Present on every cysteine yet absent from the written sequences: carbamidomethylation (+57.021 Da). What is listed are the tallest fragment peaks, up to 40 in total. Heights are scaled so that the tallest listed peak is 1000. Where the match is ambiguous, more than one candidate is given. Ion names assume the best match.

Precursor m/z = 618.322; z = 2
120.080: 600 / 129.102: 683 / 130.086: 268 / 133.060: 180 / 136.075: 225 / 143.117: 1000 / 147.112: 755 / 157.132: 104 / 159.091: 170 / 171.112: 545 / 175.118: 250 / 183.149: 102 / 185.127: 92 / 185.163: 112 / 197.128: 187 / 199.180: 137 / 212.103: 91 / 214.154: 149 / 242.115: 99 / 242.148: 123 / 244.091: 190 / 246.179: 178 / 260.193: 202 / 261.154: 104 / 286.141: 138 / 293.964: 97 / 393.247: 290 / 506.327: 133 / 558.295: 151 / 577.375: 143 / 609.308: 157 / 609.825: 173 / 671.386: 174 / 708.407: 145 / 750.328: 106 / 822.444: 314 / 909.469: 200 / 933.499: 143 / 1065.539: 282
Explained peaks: y1 = 147.112, y2 = 246.179, y3 = 393.247, y4 = 506.327, y5 = 577.375, y6 = 708.407, y7 = 822.444, y9 = 1065.539, b2 = 171.112, b3 = 286.141, y1-18 = 129.102, y1-17 = 130.086, y8-17 = 933.499, a2 = 143.117, prec-18^2 = 609.308, internal-AL-28 = 157.132, internal-AL = 185.127, internal-DQ = 244.091, imm F = 120.080
Call: GLDQNMALFVK
Probability correct: 90%
Competing matches: none in contention
Formula: C55H90N14O16S
Calculated monoisotopic mass: 1234.6380 Da
Intensity explained: 67%
Bond coverage: 9 of 10
From protein: Calponin-homology (CH) domain-containing protein (aspm-1, O17666)
Protein positions: 535-545
Residues the ladder does not order: G1-L2

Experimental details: Organism: Caenorhabditis elegans. Conditions of this sample: material: embryos; treatment: heat stress (26 °C); extract: GFP-Trap immunoprecipitation. Digestion of the proteins employed trypsin. Data were collected with HCD fragmentation on Orbitrap Exploris 480.